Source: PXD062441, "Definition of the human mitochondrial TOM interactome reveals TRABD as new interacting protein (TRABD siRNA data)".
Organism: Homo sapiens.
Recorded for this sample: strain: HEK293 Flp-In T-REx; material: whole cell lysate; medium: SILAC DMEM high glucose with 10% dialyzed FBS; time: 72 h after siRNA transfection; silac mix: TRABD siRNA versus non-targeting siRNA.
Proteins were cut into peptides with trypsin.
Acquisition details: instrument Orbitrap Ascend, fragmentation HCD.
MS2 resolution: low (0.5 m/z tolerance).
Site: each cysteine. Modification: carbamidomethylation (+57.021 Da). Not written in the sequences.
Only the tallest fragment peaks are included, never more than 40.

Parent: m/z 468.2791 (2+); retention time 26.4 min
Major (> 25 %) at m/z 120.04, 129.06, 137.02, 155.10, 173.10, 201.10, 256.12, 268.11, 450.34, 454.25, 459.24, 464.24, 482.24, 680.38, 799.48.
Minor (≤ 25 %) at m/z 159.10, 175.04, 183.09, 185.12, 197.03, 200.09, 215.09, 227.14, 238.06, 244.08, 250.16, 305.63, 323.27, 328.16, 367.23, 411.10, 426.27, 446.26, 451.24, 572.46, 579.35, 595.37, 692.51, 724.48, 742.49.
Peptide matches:
- K(+8)GFLPETK(+8)	very high, 99%
Molecular formula: C31[13C]12H70N6[15N]4O12; Theoretical neutral mass: 934.5459 Da; Explained intensity: 56%; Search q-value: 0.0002; Source protein: Myb-binding protein 1A (MYBBP1A, Q9BQG0); Organism: Homo sapiens; Measured neutral mass: 934.544 Da; Residues whose order the peaks leave open: P5-E6
Annotated peaks: 155.10 -> y1+ | 256.12 -> y2+ | 482.24 -> y4+ | 595.37 -> y5+ | 742.49 -> y6+ | 799.48 -> y7+ | 454.25 -> b4+ | 680.38 -> b6+ | 137.02 -> y1-H2O+ | 367.23 -> y3-H2O+ | 464.24 -> y4-H2O+ | 323.27 -> b3-H2O+ | 426.27 -> a4+ | 459.24 -> parent-H2O++ | 120.04 -> imm(F)